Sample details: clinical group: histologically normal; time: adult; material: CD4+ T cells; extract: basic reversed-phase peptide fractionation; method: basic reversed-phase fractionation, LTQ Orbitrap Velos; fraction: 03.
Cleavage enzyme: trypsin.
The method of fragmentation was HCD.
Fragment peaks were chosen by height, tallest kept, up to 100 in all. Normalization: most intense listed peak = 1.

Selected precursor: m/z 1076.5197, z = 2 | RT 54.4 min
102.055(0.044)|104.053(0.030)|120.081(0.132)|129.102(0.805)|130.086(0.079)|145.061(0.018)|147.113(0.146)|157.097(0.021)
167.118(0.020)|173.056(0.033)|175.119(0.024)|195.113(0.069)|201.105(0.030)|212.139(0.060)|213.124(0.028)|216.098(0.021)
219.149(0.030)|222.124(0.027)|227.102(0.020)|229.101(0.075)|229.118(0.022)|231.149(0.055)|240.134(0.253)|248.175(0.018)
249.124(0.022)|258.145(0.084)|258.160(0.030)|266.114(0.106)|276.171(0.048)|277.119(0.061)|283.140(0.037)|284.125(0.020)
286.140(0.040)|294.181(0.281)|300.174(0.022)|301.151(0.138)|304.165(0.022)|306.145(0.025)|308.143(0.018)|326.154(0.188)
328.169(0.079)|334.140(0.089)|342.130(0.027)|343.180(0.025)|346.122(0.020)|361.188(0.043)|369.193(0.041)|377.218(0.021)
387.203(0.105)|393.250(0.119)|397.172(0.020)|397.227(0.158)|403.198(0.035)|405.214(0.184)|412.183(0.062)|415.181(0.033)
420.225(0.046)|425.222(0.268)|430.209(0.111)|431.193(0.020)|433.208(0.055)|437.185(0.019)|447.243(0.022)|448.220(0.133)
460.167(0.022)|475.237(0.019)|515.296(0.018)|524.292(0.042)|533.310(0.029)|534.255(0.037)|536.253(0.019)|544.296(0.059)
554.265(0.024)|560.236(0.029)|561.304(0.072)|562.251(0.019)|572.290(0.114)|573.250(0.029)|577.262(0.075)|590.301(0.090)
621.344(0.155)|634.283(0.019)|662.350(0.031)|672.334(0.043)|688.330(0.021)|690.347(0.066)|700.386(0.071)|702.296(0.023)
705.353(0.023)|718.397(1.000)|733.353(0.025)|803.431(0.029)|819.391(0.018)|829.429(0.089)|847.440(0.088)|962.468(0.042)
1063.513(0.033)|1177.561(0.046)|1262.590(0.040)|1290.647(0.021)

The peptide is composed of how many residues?
Peptide length = 18 residues.

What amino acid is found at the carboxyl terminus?
Residue: lysine (K).

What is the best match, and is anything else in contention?
[Carbamyl]-EKFEGVELNTDEPPMVFK, 99%

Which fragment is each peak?
102.055 [immonium E], 104.053 [immonium M], 120.081 [immonium F], 129.102 [y1-H2O], 130.086 [y1-NH3], 145.061 [a1], 147.113 [y1], 157.097 [internal GV], 167.118 [internal PP-CO], 173.056 [b1], 195.113 [internal PP], 201.105 [internal PM-CO], 216.098 [internal NT], 227.102 [internal EP], 229.101 [internal PM], 229.118 [internal VE], 249.124 [internal FE-CO], 276.171 [y2-H2O], 277.119 [internal FE], 283.140 [b2-H2O], 284.125 [b2-NH3], 286.140 [internal EGV], 294.181 [y2], 301.151 [b2], 326.154 [internal PPM], 328.169 [internal PMV], 334.140 [internal FEG], 342.130 [internal DEP], 346.122 [internal TDE], 387.203 [internal KFE-H2O], 393.250 [y3], 405.214 [internal KFE], 415.181 [internal EGVE], 420.225 [a3], 425.222 [internal PPMV], 430.209 [b3-H2O], 431.193 [b3-NH3], 433.208 [internal FEGV], 448.220 [b3], 460.167 [internal NTDE], 475.237 [internal PMVF], 524.292 [y4], 560.236 [b4-NH3], 572.290 [internal PPMVF], 577.262 [b4], 621.344 [y5], 634.283 [b5], 705.353 [a6], 718.397 [y6], 733.353 [b6], 829.429 [y7-H2O], 847.440 [y7], 962.468 [y8], 1063.513 [y9], 1177.561 [y10], 1290.647 [y11]